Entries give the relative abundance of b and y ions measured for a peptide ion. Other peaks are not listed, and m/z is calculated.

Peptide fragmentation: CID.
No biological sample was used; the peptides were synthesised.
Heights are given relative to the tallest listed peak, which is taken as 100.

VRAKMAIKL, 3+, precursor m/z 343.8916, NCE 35
132.102:19 y1
228.158:10 b4^2
256.177:48 b2
260.197:17 y2
288.183:57 y5^2
293.678:48 b5^2
327.214:12 b3
329.197:14 b6^2
373.281:24 y3
385.739:14 b7^2
387.749:2 y7^2
444.318:79 y4
449.786:100 b8^2
455.309:86 b4
465.799:5 y8^2
575.359:14 y5
586.349:2 b5
657.386:2 b6
770.471:7 b7

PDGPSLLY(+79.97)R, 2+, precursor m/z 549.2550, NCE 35
175.119:3 y1
213.087:20 b2
270.108:16 b3
367.161:3 b4
414.704:10 y6^2
418.149:36 y2
443.215:19 y7^2
454.193:5 b5
500.729:17 y8^2
531.233:100 y3
567.277:4 b6
644.317:26 y4
680.361:6 b7
731.349:16 y5
828.402:30 y6
885.423:76 y7
923.391:2 b8
1000.450:22 y8

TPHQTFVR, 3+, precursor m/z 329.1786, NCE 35
175.119:7 y1
199.108:2 b2
211.132:6 y3^2
232.616:7 b4^2
261.655:4 y4^2
274.187:40 y2
283.140:10 b5^2
336.167:4 b3
356.674:3 b6^2
394.214:14 y6^2
421.256:20 y3
442.741:100 y7^2
464.225:2 b4
522.303:4 y4
565.273:3 b5
650.362:2 y5

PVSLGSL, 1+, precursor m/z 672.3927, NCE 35
197.128:5 b2
219.134:2 y2
276.155:17 y3
284.160:34 b3
389.239:18 y4
397.245:42 b4
454.266:39 b5
476.271:100 y5
541.298:84 b6
575.340:6 y6

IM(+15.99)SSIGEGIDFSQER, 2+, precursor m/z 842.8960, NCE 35
261.127:5 b2
304.162:2 y2
348.159:3 b3
432.220:5 y3
435.191:5 b4
519.252:21 y4
548.275:9 b5
569.262:3 y10^2
605.296:1 b6
666.321:23 y5
669.320:1 y12^2
712.836:4 y13^2
734.339:10 b7
781.348:51 y6
786.354:7 y14^2
791.360:4 b8
894.432:10 y7
904.444:12 b9
951.453:55 y8
1019.471:11 b10
1080.496:17 y9
1137.517:100 y10
1166.540:8 b11
1250.601:16 y11
1253.572:2 b12
1337.633:10 y12
1381.630:2 b13
1424.665:36 y13
1510.673:3 b14

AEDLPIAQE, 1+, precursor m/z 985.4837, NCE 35
347.156:4 y3
429.198:5 b4
460.240:2 y4
526.251:4 b5
557.293:100 y5
639.335:16 b6
670.377:7 y6
710.372:33 b7
785.404:3 y7
838.430:60 b8
914.447:3 y8

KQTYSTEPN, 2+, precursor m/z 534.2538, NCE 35
230.114:44 y2
257.161:1 b2
358.208:3 b3
359.156:4 y3
419.701:3 b7^2
460.204:4 y4
468.227:5 b8^2
521.272:9 b4
547.236:7 y5
608.304:5 b5
709.352:8 b6
710.299:8 y6
811.347:5 y7
838.394:100 b7

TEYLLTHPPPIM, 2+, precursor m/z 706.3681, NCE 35
231.098:5 b2
263.142:1 y2
360.195:3 y3
394.161:12 b3
457.248:7 y4
507.245:10 b4
526.774:5 b9^2
554.301:100 y5
575.301:17 b10^2
591.323:9 y10^2
620.329:15 b5
631.843:71 b11^2
655.844:2 y11^2
691.360:20 y6
721.377:7 b6
792.407:29 y7
858.436:80 b7
905.491:23 y8
955.488:4 b8
1018.575:9 y9
1052.541:4 b9
1181.639:11 y10
1262.678:11 b11